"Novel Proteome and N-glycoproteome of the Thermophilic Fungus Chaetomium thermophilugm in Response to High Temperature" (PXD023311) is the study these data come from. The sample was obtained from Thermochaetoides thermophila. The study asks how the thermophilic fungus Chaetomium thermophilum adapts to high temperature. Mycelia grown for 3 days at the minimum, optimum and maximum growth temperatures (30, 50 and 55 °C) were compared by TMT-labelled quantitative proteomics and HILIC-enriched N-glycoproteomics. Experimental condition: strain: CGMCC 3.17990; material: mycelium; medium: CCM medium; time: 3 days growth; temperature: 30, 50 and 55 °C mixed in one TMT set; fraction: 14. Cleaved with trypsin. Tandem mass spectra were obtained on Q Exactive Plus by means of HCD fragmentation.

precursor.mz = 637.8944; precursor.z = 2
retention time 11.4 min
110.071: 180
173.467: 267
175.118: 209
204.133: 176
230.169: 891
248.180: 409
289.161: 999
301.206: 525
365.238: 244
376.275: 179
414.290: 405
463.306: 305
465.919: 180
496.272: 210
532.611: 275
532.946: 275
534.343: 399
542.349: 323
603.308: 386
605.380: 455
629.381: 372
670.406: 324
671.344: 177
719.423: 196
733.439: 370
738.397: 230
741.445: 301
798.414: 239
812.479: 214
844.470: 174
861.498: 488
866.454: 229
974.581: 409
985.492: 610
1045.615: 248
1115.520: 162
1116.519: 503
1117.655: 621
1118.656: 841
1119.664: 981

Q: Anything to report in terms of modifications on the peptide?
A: Yes, modified as follows: a TMT 6/10/11-plex tag on the N-terminus and a TMT 6/10/11-plex tag on K8.

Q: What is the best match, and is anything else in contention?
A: [TMT6plex]-AIQQAASK[TMT6plex]
Match confidence: 0.99

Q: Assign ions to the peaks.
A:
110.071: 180 none
173.467: 267 none
175.118: 209 none
204.133: 176 none
230.169: 891 intact tag
248.180: 409 none
289.161: 999 none
301.206: 525 b1
365.238: 244 none
376.275: 179 y1
414.290: 405 b2
463.306: 305 y2
465.919: 180 none
496.272: 210 none
532.611: 275 none
532.946: 275 none
534.343: 399 y3
542.349: 323 b3
603.308: 386 none
605.380: 455 y4
629.381: 372 p-NH3^2
670.406: 324 b4
671.344: 177 none
719.423: 196 none
733.439: 370 y5
738.397: 230 none
741.445: 301 b5
798.414: 239 none
812.479: 214 b6
844.470: 174 y6-NH3
861.498: 488 y6
866.454: 229 none
974.581: 409 y7
985.492: 610 none
1045.615: 248 none
1115.520: 162 none
1116.519: 503 none
1117.655: 621 none
1118.656: 841 none
1119.664: 981 none

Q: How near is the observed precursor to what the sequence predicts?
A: Theory gives m/z 637.8953; the error is then -1.4 ppm.

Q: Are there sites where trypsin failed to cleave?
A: No.